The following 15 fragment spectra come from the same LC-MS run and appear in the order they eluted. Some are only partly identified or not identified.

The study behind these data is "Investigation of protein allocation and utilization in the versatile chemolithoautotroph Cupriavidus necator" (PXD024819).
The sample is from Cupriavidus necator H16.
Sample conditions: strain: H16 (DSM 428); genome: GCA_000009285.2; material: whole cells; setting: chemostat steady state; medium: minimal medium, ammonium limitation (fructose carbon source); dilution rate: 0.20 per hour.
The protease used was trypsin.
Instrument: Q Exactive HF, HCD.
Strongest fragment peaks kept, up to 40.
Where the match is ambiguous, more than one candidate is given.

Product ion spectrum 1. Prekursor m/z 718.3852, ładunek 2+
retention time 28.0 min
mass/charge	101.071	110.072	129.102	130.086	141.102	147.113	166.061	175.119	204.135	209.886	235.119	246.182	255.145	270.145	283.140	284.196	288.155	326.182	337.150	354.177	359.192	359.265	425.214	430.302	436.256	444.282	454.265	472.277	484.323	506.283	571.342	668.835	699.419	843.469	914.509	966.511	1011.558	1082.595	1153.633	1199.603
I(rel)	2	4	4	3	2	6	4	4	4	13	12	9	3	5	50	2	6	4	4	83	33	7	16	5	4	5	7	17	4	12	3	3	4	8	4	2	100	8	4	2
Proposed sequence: [+26.0157]-AGQAAPAGSGSAPVLR, highly likely, 90%
Matched intensity: 66%
Stretches of unproven order: A1-Q3, G8-S9, G10-A12, P13-L15
Interpreted peaks: 175.119 -> y1; 484.323 -> y4; 699.419 -> y7; 843.469 -> y9; 914.509 -> y10; 1011.558 -> y11; 506.283 -> y11²⁺; 1082.595 -> y12; 1153.633 -> y13; 283.140 -> b3; 354.177 -> b4; 425.214 -> b5; 337.150 -> b4-NH3; 255.145 -> a3; 326.182 -> a4; 101.071 -> immonium Q

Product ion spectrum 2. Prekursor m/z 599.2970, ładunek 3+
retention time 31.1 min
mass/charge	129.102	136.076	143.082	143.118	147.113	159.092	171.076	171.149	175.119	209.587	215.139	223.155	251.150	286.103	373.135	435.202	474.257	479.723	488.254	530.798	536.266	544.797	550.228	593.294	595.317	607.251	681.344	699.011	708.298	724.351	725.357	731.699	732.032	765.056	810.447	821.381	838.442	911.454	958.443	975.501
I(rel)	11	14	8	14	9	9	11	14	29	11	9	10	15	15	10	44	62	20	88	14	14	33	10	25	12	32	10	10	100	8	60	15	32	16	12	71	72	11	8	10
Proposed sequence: GPGREVELHLTGN[+0.9840]MER, almost certain, 99%
Molecular formula: C74H122N24O26S
Matched intensity: 70%
Stretches of unproven order: G1-E7, M14-E15
Interpreted peaks: 175.119 -> y1; 435.202 -> y3; 550.228 -> y4; 607.251 -> y5; 708.298 -> y6; 821.381 -> y7; 958.443 -> y8; 479.723 -> y8²⁺; 536.266 -> y9²⁺; 725.357 -> b7; 838.442 -> b8; 975.501 -> b9; 488.254 -> b9²⁺; 544.797 -> b10²⁺; 595.317 -> b11²⁺; 681.344 -> b13²⁺; 810.447 -> a8; 593.294 -> precursor-H2O³⁺; 215.139 -> internal LT; 223.155 -> internal LH-CO; 251.150 -> internal LH

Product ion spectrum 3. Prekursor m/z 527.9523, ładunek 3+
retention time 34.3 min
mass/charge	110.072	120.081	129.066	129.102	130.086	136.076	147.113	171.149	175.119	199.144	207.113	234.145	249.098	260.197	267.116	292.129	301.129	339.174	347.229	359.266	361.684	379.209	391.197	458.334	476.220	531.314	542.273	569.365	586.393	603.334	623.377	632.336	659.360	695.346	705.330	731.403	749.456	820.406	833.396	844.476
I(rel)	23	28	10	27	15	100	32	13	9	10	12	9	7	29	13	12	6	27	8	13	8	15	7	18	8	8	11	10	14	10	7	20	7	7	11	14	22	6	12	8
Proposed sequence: LQHYYQYQVVLK, almost certain, 99%
Molecular formula: C76H112N18O19
Matched intensity: 64%
Stretches of unproven order: L1-H3
Interpreted peaks: 147.113 -> y1; 260.197 -> y2; 359.266 -> y3; 458.334 -> y4; 586.393 -> y5; 749.456 -> y6; 379.209 -> b3; 542.273 -> b4; 705.330 -> b5; 833.396 -> b6; 129.102 -> y1-H2O; 130.086 -> y1-NH3; 569.365 -> y5-NH3; 171.149 -> internal VV-CO; 199.144 -> internal VV; 292.129 -> internal YQ; 301.129 -> internal HY; 391.197 -> internal YQV; 110.072 -> immonium H; 136.076 -> immonium Y

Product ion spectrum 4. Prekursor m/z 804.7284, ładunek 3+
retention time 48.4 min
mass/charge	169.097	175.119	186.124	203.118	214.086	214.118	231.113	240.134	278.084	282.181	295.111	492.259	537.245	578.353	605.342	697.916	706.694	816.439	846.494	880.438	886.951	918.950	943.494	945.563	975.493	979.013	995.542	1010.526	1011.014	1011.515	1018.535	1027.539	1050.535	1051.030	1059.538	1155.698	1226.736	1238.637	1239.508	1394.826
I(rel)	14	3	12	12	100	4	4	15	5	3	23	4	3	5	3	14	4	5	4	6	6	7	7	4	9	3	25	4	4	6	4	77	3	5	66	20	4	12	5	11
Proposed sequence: FM[+15.9949]PALNVTREEIDQM[+31.9898]IGMLR, less likely, 25%; alternatively FM[+15.9949]PALNVTREEIDQMIGM[+31.9898]LR, less likely, 15%; alternatively none of these, about even, 60%
Same sequence; the site is what is uncertain.
Interpreted peaks under the best match: 175.119 -> y1; 880.438 -> y7; 918.950 -> y15²⁺; 975.493 -> y16²⁺; 1011.014 -> y17²⁺; 1059.538 -> y18²⁺; 706.694 -> y18³⁺; 295.111 -> b2; 1050.535 -> y18-H2O²⁺; 1051.030 -> y18-NH3²⁺; 231.113 -> b2-CH4SO; 282.181 -> internal PAL; 1011.515 -> y17²⁺+i

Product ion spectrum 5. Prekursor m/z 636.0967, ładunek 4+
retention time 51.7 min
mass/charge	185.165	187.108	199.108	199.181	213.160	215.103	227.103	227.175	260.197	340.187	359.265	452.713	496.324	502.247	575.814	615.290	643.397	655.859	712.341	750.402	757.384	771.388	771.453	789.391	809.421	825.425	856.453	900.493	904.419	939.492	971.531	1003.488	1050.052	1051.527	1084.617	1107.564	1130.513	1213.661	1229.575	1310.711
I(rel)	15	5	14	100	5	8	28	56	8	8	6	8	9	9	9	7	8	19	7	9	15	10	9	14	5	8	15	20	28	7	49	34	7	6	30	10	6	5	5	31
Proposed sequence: LLVDN[+0.9840]GRLTVM[+15.9949]PEIAEQFHVLK selected as M+2, highly likely, 90%
Molecular formula: C114H187N29O34S
Matched intensity: 69%
Stretches of unproven order: N5-M11, L21-K22
Interpreted peaks: 260.197 -> y2; 359.265 -> y3; 496.324 -> y4; 643.397 -> y5; 771.453 -> y6; 900.493 -> y7; 971.531 -> y8; 1084.617 -> y9; 1213.661 -> y10; 1310.711 -> y11; 655.859 -> y11²⁺; 1050.052 -> y18²⁺; 1107.564 -> y19²⁺; 227.175 -> b2; 199.181 -> a2; 185.165 -> internal LV-CO; 187.108 -> internal VD-CO; 199.108 -> internal PE-CO; 213.160 -> internal LV; 215.103 -> internal VD; 227.103 -> internal PE; 340.187 -> internal PEI

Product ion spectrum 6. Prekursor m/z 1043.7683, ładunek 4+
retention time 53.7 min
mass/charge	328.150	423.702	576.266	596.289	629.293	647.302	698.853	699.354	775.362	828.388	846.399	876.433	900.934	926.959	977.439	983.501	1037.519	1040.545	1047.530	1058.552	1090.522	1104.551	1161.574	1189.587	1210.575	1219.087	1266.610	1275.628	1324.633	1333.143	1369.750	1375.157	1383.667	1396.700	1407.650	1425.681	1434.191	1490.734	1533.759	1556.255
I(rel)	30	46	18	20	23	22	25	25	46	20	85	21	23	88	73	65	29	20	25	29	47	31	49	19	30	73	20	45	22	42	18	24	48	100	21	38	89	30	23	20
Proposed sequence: VLPETFTAQAMITTDLDNNQITAFHPGAMSQSQLNHVK selected as M+3, highly likely, 90%
Molecular formula: C181H286N50O59S2
Matched intensity: 69%
Stretches of unproven order: V1-T5, F6-A10, A23-F24, P26-M29, S30-K38
Interpreted peaks: 1040.545 -> y9; 1396.700 -> y13; 698.853 -> y13²⁺; 1533.759 -> y14; 876.433 -> y16²⁺; 926.959 -> y17²⁺; 983.501 -> y18²⁺; 1047.530 -> y19²⁺; 1104.551 -> y20²⁺; 1161.574 -> y21²⁺; 1219.087 -> y22²⁺; 1275.628 -> y23²⁺; 1333.143 -> y24²⁺; 1383.667 -> y25²⁺; 1434.191 -> y26²⁺; 1490.734 -> y27²⁺; 1556.255 -> y28²⁺; 1210.575 -> y33³⁺; 1058.552 -> b10; 1189.587 -> b11; 1324.633 -> y24-NH3²⁺; 1375.157 -> y25-NH3²⁺; 1425.681 -> y26-NH3²⁺; 328.150 -> internal PET; 576.266 -> internal PETFT; 647.302 -> internal PETFTA; 699.354 -> y13²⁺+i

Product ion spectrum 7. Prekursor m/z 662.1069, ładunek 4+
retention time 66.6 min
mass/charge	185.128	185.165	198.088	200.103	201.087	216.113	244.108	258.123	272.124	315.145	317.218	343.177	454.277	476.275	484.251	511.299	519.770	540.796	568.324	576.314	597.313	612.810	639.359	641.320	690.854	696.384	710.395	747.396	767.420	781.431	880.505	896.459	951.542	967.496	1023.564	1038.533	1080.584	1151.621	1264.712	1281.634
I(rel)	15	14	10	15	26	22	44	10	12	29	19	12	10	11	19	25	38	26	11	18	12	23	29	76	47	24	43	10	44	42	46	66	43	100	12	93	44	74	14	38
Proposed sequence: GAALFHVALAEALVGWAADAAQGHGLK selected as M+1, almost certain, 99%
Molecular formula: C121H186N34O33
Matched intensity: 96%
Stretches of unproven order: G1-A3, L4-H6, G25-K27
Interpreted peaks: 317.218 -> y3; 454.277 -> y4; 511.299 -> y5; 639.359 -> y6; 710.395 -> y7; 781.431 -> y8; 896.459 -> y9; 967.496 -> y10; 484.251 -> y10²⁺; 1038.533 -> y11; 519.770 -> y11²⁺; 612.810 -> y12²⁺; 1281.634 -> y13; 641.320 -> y13²⁺; 690.854 -> y14²⁺; 747.396 -> y15²⁺; 200.103 -> b3; 597.313 -> b6; 696.384 -> b7; 767.420 -> b8; 880.505 -> b9; 951.542 -> b10; 476.275 -> b10²⁺; 1080.584 -> b11; 540.796 -> b11²⁺; 1151.621 -> b12; 576.314 -> b12²⁺; 1264.712 -> b13; 185.128 -> internal AL; 201.087 -> internal AE; 216.113 -> internal GW-CO; 244.108 -> internal GW; 258.123 -> internal WA; 272.124 -> internal AEA; 315.145 -> internal GWA; 343.177 -> internal VGW

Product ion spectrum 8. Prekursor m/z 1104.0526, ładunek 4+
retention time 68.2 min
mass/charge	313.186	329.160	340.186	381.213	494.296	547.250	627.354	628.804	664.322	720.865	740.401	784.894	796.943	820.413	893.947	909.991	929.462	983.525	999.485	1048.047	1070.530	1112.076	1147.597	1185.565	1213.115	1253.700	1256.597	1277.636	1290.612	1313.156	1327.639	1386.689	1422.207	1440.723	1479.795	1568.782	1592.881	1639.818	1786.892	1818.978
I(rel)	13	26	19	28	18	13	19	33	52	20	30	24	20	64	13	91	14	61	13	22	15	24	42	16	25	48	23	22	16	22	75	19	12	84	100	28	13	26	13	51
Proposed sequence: AWALAQSGREDAAIQAFAEMAQEFPELPEPHNNLALLYAK selected as M+2, almost certain, 99%
Molecular formula: C199H300N52O60S
Matched intensity: 97%
Stretches of unproven order: A1-A3, L4-E10, P25-E26, P28-E29, P30-L36, Y38-K40
Interpreted peaks: 381.213 -> y3; 494.296 -> y4; 1253.700 -> y11; 627.354 -> y11²⁺; 1479.795 -> y13; 740.401 -> y13²⁺; 1592.881 -> y14; 796.943 -> y14²⁺; 1818.978 -> y16; 909.991 -> y16²⁺; 983.525 -> y17²⁺; 1048.047 -> y18²⁺; 1112.076 -> y19²⁺; 1147.597 -> y20²⁺; 1213.115 -> y21²⁺; 1277.636 -> y22²⁺; 1313.156 -> y23²⁺; 1386.689 -> y24²⁺; 1422.207 -> y25²⁺; 329.160 -> b3; 1070.530 -> b10; 1185.565 -> b11; 1256.597 -> b12; 628.804 -> b12²⁺; 1327.639 -> b13; 664.322 -> b13²⁺; 1440.723 -> b14; 720.865 -> b14²⁺; 1568.782 -> b15; 784.894 -> b15²⁺; 1639.818 -> b16; 820.413 -> b16²⁺; 1786.892 -> b17; 893.947 -> b17²⁺; 929.462 -> b18²⁺; 313.186 -> internal LAQ; 340.186 -> internal PEL

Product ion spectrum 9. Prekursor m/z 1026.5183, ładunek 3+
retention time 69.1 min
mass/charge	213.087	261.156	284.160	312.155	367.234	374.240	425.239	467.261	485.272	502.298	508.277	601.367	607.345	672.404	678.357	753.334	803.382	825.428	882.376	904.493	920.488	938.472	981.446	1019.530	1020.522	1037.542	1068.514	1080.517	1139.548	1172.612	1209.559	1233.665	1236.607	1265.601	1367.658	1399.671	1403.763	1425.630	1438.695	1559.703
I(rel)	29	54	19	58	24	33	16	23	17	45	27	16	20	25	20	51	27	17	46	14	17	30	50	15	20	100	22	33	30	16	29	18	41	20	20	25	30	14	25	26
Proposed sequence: APQAVWDLGVPVLGIC[+57.0215]YGM[+15.9949]QTMAVQLGGK selected as M+2, about even, 50%; alternatively APQAVWDLGVPVLGIC[+57.0215]YGMQTM[+15.9949]AVQLGGK selected as M+2, about even, 45%
Same sequence; the site is what is uncertain.
Interpreted peaks under the best match: 261.156 -> y3; 374.240 -> y4; 502.298 -> y5; 601.367 -> y6; 672.404 -> y7; 904.493 -> y9; 1236.607 -> y12; 1399.671 -> y13; 1559.703 -> y14; 467.261 -> b5; 938.472 -> b9; 1037.542 -> b10; 1233.665 -> b12; 1403.763 -> b14; 485.272 -> y5-NH3; 1172.612 -> y12-CH4SO; 1019.530 -> b10-H2O; 1020.522 -> b10-NH3; 367.234 -> internal LGVP

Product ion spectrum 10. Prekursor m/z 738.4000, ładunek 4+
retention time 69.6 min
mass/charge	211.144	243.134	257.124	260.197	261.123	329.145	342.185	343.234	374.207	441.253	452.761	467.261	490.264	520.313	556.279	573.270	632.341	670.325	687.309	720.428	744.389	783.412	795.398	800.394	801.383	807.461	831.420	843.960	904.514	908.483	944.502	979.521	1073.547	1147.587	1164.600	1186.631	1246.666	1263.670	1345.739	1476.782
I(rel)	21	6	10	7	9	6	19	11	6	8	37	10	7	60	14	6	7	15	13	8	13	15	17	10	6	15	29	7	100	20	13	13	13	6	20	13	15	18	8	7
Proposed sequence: GAGPALNDVLAGQVPIMVDNLPSSIPYIK selected as M+1, almost certain, 99%
Molecular formula: C133H217N33O40S
Matched intensity: 74%
Stretches of unproven order: G1-L6, N7-V9, G12-Q13, P15-I16, D19-L21, S24-I25, P26-Y27, I28-K29
Interpreted peaks: 260.197 -> y2; 520.313 -> y4; 720.428 -> y6; 807.461 -> y7; 904.514 -> y8; 452.761 -> y8²⁺; 1246.666 -> y11; 1345.739 -> y12; 1476.782 -> y13; 843.960 -> y15²⁺; 467.261 -> b6; 795.398 -> b9; 908.483 -> b10; 979.521 -> b11; 1164.600 -> b13; 1263.670 -> b14; 211.144 -> internal PI; 257.124 -> internal AGQ; 261.123 -> internal PY; 329.145 -> internal NDV; 342.185 -> internal PIM; 374.207 -> internal IPY; 441.253 -> internal VPIM; 556.279 -> internal PIMVD; 670.325 -> internal PIMVDN

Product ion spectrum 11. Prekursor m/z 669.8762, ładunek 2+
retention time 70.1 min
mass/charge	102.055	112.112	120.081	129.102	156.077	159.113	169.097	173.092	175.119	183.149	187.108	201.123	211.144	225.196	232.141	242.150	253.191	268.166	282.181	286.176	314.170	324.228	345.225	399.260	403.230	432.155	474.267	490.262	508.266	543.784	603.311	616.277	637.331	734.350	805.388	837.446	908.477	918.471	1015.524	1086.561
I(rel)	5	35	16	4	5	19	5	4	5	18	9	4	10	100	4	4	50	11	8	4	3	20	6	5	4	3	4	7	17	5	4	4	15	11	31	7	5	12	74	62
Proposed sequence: [+26.0157]-LIAPIAMEEGLR, more likely than not, 70%; alternatively none of these, less likely, 30%
Interpreted peaks: 175.119 -> y1; 345.225 -> y3; 474.267 -> y4; 603.311 -> y5; 734.350 -> y6; 805.388 -> y7; 918.471 -> y8; 1015.524 -> y9; 508.266 -> y9²⁺; 1086.561 -> y10; 543.784 -> y10²⁺; 253.191 -> b2; 324.228 -> b3; 112.112 -> a1; 225.196 -> a2; 169.097 -> internal AP; 183.149 -> internal PI-CO; 211.144 -> internal PI; 282.181 -> internal IAP; 102.055 -> immonium E

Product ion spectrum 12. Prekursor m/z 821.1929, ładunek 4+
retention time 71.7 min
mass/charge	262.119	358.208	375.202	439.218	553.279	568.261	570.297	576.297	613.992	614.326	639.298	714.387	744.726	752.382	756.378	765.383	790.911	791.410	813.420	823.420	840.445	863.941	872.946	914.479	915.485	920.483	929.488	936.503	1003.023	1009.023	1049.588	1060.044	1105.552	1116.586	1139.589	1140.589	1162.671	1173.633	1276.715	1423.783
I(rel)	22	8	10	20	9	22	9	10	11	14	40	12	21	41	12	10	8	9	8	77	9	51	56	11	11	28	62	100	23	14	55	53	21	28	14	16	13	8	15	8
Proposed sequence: SKPAFTLRPATAADSETLFNLILALAEYEK selected as M+1, highly likely, 90%
Molecular formula: C150H238N36O46
Matched intensity: 80%
Stretches of unproven order: S1-D14, S15-T17, Y28-K30
Interpreted peaks: 439.218 -> y3; 568.261 -> y4; 639.298 -> y5; 752.382 -> y6; 823.420 -> y7; 936.503 -> y8; 1049.588 -> y9; 1162.671 -> y10; 1276.715 -> y11; 1423.783 -> y12; 714.387 -> b14²⁺; 872.946 -> b17²⁺; 929.488 -> b18²⁺; 1003.023 -> b19²⁺; 1060.044 -> b20²⁺; 1116.586 -> b21²⁺; 744.726 -> b21³⁺; 614.326 -> b6-H2O; 813.420 -> b16-H2O²⁺; 863.941 -> b17-H2O²⁺; 920.483 -> b18-H2O²⁺; 262.119 -> internal FN; 375.202 -> internal LFN

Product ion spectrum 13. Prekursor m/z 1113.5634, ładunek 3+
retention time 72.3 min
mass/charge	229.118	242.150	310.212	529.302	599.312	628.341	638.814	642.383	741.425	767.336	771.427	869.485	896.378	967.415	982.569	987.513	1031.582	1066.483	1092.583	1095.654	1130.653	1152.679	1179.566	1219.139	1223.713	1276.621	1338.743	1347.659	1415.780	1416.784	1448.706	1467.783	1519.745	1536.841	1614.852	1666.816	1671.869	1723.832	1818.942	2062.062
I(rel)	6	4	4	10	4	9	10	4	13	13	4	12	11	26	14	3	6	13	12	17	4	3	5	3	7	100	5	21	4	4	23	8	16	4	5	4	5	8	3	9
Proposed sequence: TGRDVVIGALLGADEFGFATAPLVAEGC[+57.0215]IMMR selected as M+1, almost certain, 99%
Molecular formula: C146H237N39O44S3
Matched intensity: 85%
Stretches of unproven order: T1-V6, G8-A9, G27-R32
Interpreted peaks: 767.336 -> y6; 896.378 -> y7; 967.415 -> y8; 1066.483 -> y9; 1179.566 -> y10; 1276.621 -> y11; 638.814 -> y11²⁺; 1347.659 -> y12; 1448.706 -> y13; 1519.745 -> y14; 1666.816 -> y15; 1723.832 -> y16; 628.341 -> b6; 741.425 -> b7; 869.485 -> b9; 982.569 -> b10; 1095.654 -> b11; 1152.679 -> b12; 1223.713 -> b13; 1338.743 -> b14; 1467.783 -> b15; 1614.852 -> b16; 1671.869 -> b17; 1818.942 -> b18; 2062.062 -> b21; 242.150 -> internal IGA; 310.212 -> internal PLV

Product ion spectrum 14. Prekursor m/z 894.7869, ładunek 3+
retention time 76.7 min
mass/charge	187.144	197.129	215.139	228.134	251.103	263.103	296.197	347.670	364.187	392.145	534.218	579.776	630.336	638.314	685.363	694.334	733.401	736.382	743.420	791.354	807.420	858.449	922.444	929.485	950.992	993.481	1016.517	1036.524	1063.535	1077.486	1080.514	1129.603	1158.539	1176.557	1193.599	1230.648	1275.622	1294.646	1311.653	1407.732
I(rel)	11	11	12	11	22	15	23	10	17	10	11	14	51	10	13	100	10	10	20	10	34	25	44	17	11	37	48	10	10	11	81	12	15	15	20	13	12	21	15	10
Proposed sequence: FN[+0.9840]EAASGLANTVVLTISADLPFAM[+15.9949]GR, highly likely, 95%
Molecular formula: C118H188N30O39S
Matched intensity: 79%
Stretches of unproven order: F1-N2, S6-L8, A9-T11, P21-R26
Interpreted peaks: 694.334 -> y6; 347.670 -> y6²⁺; 807.420 -> y7; 922.444 -> y8; 993.481 -> y9; 1080.514 -> y10; 1193.599 -> y11; 1294.646 -> y12; 1407.732 -> y13; 263.103 -> b2; 392.145 -> b3; 534.218 -> b5; 791.354 -> b8; 1077.486 -> b11; 1176.557 -> b12; 1275.622 -> b13; 630.336 -> y6-CH4SO; 743.420 -> y7-CH4SO; 858.449 -> y8-CH4SO; 929.485 -> y9-CH4SO; 1016.517 -> y10-CH4SO; 1129.603 -> y11-CH4SO; 1230.648 -> y12-CH4SO; 1158.539 -> b12-H2O; 187.144 -> internal LT-CO; 197.129 -> internal LT-H2O; 215.139 -> internal LT

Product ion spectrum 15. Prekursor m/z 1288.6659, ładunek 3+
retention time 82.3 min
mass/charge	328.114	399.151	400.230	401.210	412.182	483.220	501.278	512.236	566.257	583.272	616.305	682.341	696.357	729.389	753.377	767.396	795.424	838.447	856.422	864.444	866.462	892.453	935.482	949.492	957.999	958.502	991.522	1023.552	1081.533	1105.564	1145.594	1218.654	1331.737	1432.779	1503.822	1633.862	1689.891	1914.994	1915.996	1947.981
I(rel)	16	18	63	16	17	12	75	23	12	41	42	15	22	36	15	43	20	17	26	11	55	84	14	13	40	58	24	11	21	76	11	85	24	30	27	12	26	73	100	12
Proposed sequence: LAVPDDALAPLAAWLDANGAPQGEATLLNVYLDTPER selected as M+3, about even, 60%; alternatively none of these, about even, 40%
Interpreted peaks: 401.210 -> y3; 1633.862 -> y14; 1915.996 -> y17; 958.502 -> y17²⁺; 682.341 -> b7; 795.424 -> b8; 866.462 -> b9; 1218.654 -> b13; 949.492 -> y17-H2O²⁺; 328.114 -> internal PDD; 399.151 -> internal PDDA; 412.182 -> internal PQGE; 483.220 -> internal PQGEA; 512.236 -> internal PDDAL; 583.272 -> internal PDDALA